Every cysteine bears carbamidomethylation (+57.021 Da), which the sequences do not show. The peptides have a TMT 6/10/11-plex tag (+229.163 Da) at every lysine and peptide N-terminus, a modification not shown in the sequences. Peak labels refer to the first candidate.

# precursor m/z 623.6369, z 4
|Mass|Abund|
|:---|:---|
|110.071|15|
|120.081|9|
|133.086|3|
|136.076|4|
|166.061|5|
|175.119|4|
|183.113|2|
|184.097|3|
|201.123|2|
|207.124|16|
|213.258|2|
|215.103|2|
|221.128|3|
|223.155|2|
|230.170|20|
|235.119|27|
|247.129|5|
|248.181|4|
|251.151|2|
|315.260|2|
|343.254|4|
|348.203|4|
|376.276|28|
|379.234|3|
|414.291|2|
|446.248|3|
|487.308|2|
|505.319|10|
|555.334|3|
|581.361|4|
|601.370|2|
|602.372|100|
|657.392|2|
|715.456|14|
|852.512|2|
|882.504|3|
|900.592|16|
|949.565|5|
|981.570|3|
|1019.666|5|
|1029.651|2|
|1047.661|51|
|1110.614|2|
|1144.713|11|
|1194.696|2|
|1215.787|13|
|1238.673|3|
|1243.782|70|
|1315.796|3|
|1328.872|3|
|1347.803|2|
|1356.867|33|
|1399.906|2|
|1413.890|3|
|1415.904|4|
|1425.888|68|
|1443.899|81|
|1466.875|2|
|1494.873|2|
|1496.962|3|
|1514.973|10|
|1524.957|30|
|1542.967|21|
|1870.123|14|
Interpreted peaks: 110.071 imm. H, 120.081 imm. F, 183.113 int. IS-H2O, 201.123 int. IS, 207.124 int. PH-CO, 223.155 int. HL-CO, 230.170 cleaved tag, 235.119 int. PH, 251.151 int. HL, 315.260 a1, 343.254 b1, 348.203 int. PHL, 376.276 y1, 414.291 b2, 487.308 y2-H2O, 505.319 y2, 602.372 y3, 715.456 y4, 852.512 y5, 900.592 b4, 949.565 y6, 1019.666 a5, 1029.651 b5-H2O, 1047.661 b5, 1144.713 b6, 1215.787 a7, 1243.782 b7, 1328.872 a8, 1356.867 b8, 1415.904 a9, 1425.888 b9-H2O, 1443.899 b9, 1514.973 a10, 1524.957 b10-H2O, 1542.967 b10
Top hit: LAEKFPVISVPHLPEK
Posterior probability: 99%
Matched intensity: 88%
Backbone bonds with an ion: 14 of 15
Observed mass: 2490.518 Da
Stretches of unproven order: E3-K4

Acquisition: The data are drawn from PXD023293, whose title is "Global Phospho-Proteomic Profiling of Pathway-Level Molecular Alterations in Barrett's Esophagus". Species of origin: Homo sapiens. Digested with trypsin. Note that the instrument was Q Exactive HF-X. These are deconvoluted peaks, so an ion of higher charge, the precursor included, can appear at its 1+ m/z.